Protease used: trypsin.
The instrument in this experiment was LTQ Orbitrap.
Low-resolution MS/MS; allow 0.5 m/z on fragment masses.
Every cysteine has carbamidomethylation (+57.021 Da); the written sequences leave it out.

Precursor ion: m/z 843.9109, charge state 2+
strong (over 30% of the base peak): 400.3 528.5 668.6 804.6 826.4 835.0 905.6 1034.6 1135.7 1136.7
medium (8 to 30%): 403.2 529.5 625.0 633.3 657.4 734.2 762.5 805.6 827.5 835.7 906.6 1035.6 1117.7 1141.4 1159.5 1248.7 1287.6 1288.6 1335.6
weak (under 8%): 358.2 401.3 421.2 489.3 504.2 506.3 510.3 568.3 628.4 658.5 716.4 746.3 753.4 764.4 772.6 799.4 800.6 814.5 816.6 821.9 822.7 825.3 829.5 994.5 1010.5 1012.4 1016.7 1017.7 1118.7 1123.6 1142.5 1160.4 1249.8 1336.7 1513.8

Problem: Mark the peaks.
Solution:
400.3	y3 +PQR
528.5	y4 +K
657.4	y5 +E
804.6	y6 +F
905.6	y7 +T
1034.6	y8 +E
1135.7	y9 +T
568.3	y9^2+
1248.7	y10 +I
625.0	y10^2+
1335.6	y11 +S
668.6	y11^2+
734.2	y12^2+ +M
762.5	y13^2+ +G
1159.5	b10
1287.6	b11 +K
510.3	y4-H2O
1016.7	y8-H2O
1117.7	y9-H2O
753.4	y13-H2O^2+
421.2	b4-H2O
764.4	b7-H2O
1012.4	b9-H2O
1141.4	b10-H2O
835.0	precursor-H2O^2+
401.3	y3 M+1
529.5	y4 M+1
658.5	y5 M+1
805.6	y6 M+1
906.6	y7 M+1
1035.6	y8 M+1
1136.7	y9 M+1
1142.5	b10-H2O M+1
1160.4	b10 M+1
1249.8	y10 M+1
1288.6	b11 M+1
1336.7	y11 M+1

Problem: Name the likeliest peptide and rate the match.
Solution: YGMSITETFEKPQR
Confidence: 0.99
Next best: nothing close

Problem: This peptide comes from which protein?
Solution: DNA-directed RNA polymerase II subunit RPB2 (RPB2, P08518), residues 866 to 879.

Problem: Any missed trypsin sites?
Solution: No, none.

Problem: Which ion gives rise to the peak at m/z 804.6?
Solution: m/z 804.6 is due to y6, that is, the last 6 residues (FEKPQR), charge 1+.